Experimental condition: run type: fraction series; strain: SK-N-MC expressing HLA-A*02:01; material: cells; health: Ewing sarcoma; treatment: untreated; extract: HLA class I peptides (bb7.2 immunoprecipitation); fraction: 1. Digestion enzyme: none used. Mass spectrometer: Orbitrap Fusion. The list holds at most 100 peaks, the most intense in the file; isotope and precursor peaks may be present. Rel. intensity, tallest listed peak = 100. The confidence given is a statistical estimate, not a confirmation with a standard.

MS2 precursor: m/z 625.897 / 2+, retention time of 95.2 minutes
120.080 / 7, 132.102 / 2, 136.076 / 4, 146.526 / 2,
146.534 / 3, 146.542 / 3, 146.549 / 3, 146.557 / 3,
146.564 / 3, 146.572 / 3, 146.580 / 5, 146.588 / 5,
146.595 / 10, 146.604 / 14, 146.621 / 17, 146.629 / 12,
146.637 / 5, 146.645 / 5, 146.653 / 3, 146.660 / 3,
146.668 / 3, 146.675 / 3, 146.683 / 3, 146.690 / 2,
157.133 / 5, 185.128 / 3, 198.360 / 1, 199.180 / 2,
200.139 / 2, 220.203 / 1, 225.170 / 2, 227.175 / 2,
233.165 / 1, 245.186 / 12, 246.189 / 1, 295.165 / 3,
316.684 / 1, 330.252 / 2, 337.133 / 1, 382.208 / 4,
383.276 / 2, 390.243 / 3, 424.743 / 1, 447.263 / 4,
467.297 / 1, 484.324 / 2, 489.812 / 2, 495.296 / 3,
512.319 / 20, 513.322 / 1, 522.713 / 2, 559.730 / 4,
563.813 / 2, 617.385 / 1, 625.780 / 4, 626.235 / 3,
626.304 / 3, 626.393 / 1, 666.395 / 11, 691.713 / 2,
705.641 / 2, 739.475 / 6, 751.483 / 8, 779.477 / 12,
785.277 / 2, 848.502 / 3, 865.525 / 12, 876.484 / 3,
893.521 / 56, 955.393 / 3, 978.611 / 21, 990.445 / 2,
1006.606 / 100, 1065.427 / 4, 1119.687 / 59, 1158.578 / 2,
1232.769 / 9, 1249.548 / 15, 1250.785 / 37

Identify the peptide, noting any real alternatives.
- RILEPGLNILI | 99%

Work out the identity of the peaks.
y1 132.102, y2-H2O 227.175, y2 245.186, y2 M+1 246.189, internal PGLN 382.208, b3 383.276, b7²⁺ 390.243, b8²⁺ 447.263, a4 484.324, b4-NH3 495.296, b4 512.319, b4 M+1 513.322, precursor-NH3²⁺ 617.385, b6 666.395, y7 739.475, a7 751.483, b7 779.477, a8 865.525, b8 893.521, a9 978.611, b9 1006.606, b10 1119.687, precursor 1250.785

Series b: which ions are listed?
b3, b4, b6, b7, b8, b9 and b10.